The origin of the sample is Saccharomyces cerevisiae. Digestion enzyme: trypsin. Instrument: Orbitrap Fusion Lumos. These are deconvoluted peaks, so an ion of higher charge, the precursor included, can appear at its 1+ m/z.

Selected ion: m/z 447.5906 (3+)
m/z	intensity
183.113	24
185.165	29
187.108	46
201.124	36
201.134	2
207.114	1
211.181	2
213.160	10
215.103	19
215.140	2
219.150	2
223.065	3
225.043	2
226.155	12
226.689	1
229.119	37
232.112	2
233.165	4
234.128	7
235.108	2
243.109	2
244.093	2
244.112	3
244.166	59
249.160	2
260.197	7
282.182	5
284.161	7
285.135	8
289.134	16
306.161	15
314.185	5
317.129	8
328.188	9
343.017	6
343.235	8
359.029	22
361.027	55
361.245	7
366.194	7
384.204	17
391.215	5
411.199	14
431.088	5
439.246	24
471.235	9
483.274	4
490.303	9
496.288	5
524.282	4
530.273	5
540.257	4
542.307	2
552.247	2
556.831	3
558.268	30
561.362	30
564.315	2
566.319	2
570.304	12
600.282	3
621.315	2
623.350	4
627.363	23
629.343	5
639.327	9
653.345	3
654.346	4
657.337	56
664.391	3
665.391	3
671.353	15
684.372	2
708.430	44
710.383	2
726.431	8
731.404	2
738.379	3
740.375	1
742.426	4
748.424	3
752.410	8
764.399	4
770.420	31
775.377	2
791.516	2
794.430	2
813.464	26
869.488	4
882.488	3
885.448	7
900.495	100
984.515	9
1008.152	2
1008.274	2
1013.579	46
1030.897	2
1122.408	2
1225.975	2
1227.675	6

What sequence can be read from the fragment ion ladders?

Given a precursor m/z of 447.5906 and a charge of 3+, the neutral mass equals 1339.750 Da.

y series, C-terminal residue first, counted from water plus a proton (19.018):
y2 244.166: +225.148 = a gap, perhaps K + P
y3 343.235: +99.069 = V
y4 490.303: +147.068 = F
y5 627.363: +137.060 = H
y6 726.431: +99.068 = V
y7 813.464: +87.033 = S
y8 900.495: +87.031 = S
y9 1013.579: +113.084 = L/I
y11 1227.675: +214.096 = a gap, perhaps D + V
Intact peptide (MH+) less the final y ion: 113.08 = L/I

b ladder, read from the N-terminal end, beginning with a proton (1.007):
b2 229.119: +228.112 = a gap, perhaps D + L/I, or E + V, or M + P
b3 328.188: +99.069 = V

Across the two ladders, b 229.119 to the complement of y 1227.675: 115.03 = D

These singly charged ions give only part of the sequence: LDVLSSVHFV{225.148}. L stands for leucine or isoleucine, which have the same mass.

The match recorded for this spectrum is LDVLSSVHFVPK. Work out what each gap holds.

PK weighs 225.148, for the gap of 225.148.
The whole peptide comes to 1339.750 Da, against 1339.750 measured.

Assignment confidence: 0.99
Ion assignments: {"a2": 201.124, "y2-H2O": 226.155, "b2": 229.119, "y2": 244.166, "y5^2": 314.185, "b3": 328.188, "y3": 343.235, "internal-VHF": 384.204, "internal-SSVH": 411.199, "internal-SVHF": 471.235, "internal-VHFV": 483.274, "y4": 490.303, "y10^2": 556.831, "y5": 627.363, "y6": 726.431, "y7": 813.464, "y8-H2O": 882.488, "y8": 900.495, "y9": 1013.579, "y11": 1227.675}